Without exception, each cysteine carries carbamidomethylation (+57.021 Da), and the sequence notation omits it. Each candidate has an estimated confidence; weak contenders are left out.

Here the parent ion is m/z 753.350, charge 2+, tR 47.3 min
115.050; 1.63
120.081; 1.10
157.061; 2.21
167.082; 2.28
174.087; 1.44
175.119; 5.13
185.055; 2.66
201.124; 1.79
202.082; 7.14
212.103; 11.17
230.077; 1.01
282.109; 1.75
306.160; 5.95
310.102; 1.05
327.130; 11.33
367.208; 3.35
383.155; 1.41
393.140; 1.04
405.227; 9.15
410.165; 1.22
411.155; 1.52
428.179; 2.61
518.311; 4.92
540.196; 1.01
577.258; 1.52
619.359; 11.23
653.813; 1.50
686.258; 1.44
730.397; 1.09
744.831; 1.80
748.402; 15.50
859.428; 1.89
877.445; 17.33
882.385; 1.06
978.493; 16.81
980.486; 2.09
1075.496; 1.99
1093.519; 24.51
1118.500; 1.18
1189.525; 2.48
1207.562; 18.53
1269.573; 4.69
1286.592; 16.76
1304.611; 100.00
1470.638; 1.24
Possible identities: {"SNPNDTEETIVMR": "99%"}
Chemical formula: C60H100N18O25S
Calculated monoisotopic mass: 1504.6828 Da
Explained intensity: 84%
Backbone bonds with an ion: 11 of 12
From protein: Male fertility factor kl3 (kl-3, A8Y5B7)
Observed mass: 1504.685 Da
Stretches of unproven order: S1-N2
Fragment annotation: y_1 +R 175.119 | y_2 +M 306.160 | y_3 +V 405.227 | y_4 +I 518.311 | y_5 +T 619.359 | y_6 +E 748.402 | y_7 +E 877.445 | y_8 +T 978.493 | y_9 +D 1093.519 | y_10 +N 1207.562 | y_11 +P 1304.611 | b_2 +SN 202.082 | y_6-H2O 730.397 | y_7-H2O 859.428 | b_2-NH3 185.055 | b_3-NH3 282.109 | a_2 174.087 | precursor-NH3++ 744.831 | int NP 212.103 | int ND 230.077 | int PND 327.130 | int PNDT 428.179 | int PNDTEE 686.258

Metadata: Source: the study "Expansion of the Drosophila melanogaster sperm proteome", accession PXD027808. In terms of species, the sample is from Drosophila melanogaster. Experimental condition: strain: w1118; material: sperm from seminal vesicles; time: 7 days old; medium: cornmeal medium. The proteins underwent trypsin digestion. Analysis was carried out on Q Exactive.